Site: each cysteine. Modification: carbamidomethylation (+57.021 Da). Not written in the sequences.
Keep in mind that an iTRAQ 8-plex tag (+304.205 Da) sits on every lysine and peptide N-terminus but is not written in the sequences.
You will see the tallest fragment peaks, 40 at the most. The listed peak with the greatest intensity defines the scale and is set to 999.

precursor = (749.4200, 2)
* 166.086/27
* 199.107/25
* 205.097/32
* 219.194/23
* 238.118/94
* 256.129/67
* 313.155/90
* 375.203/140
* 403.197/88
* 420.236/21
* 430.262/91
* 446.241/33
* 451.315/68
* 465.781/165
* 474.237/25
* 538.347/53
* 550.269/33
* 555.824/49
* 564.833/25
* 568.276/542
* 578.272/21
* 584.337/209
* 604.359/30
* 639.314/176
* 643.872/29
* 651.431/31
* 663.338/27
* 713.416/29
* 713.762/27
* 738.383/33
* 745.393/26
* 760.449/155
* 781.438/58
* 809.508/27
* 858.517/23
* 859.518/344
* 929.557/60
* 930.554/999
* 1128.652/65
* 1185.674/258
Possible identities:
- DLAGVVAPTGFF	99%
Elemental formula: C64[13C]7H108N15[15N]O19
Mass error: +4.8 ppm
Explained intensity: 71%
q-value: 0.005
Species: Phaeodactylum tricornutum
Precursor neutral mass: 1496.825 Da
Peptide ends: one end was not made by the enzyme
Order taken from the database: L2-A3, G4-V5, P8-T9
Ions assigned: 166.086 y1, 199.107 internal PT, 205.097 internal GF, 238.118 internal PTG-H2O, 256.129 internal PTG, 313.155 y2, 403.197 internal PTGF, 420.236 b1, 550.269 y5-H2O, 568.276 y5, 604.359 b3, 639.314 y6, 738.383 y7, 760.449 b5, 859.518 b6, 930.554 b7, 1128.652 b9, 1185.674 b10

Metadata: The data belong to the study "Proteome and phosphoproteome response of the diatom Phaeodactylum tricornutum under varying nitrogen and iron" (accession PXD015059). The sample derives from Phaeodactylum tricornutum. Sample conditions: material: cells. Proteolytic enzyme: trypsin. Source instrument: LTQ Orbitrap Velos.